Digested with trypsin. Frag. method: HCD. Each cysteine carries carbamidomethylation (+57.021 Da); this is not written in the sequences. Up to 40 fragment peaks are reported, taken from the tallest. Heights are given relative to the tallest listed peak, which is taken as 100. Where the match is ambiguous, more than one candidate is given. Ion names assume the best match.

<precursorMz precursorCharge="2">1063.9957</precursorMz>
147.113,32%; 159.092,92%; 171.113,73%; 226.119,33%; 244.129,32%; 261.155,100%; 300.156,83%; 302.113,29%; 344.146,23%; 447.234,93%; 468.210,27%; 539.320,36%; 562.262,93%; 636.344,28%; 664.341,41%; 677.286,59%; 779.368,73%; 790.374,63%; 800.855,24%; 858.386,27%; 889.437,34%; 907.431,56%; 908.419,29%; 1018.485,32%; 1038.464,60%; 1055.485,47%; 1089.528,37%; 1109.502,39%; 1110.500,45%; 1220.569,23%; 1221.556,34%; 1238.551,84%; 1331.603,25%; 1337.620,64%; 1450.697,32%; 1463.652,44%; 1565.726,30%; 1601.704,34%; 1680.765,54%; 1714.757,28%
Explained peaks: 147.113 y1 +K | 261.155 y2 +N | 447.234 y3 +W | 562.262 y4 +D | 677.286 y5 +D | 790.374 y6 +L | 889.437 y7 +V | 1018.485 y8 +E | 1089.528 y9 +A | 1220.569 y10 +M | 1463.652 y12 +DQ | 800.855 y13^2 +H | 1714.757 y14 +N | 171.113 b2 +AV | 300.156 b3 +E | 664.341 b6 +LNH | 779.368 b7 +D | 907.431 b8 +Q | 1038.464 b9 +M | 1109.502 b10 +A | 1238.551 b11 +E | 1337.620 b12 +V | 1450.697 b13 +L | 1565.726 b14 +D | 1680.765 b15 +D | 244.129 y2-NH3 | 1331.603 y11-NH3 | 636.344 a6 | 1055.485 precursor-NH3^2 | 302.113 internal DW | 344.146 internal LDD | 159.092 immonium W | 1110.500 b10+i
Peptide call: AVELNHDQMAEVLDDWNK
Match probability: 0.99
Calculated mass: 2125.9739 Da
Share of listed intensity explained: 88%
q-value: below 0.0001
Observed mass: 2125.977 Da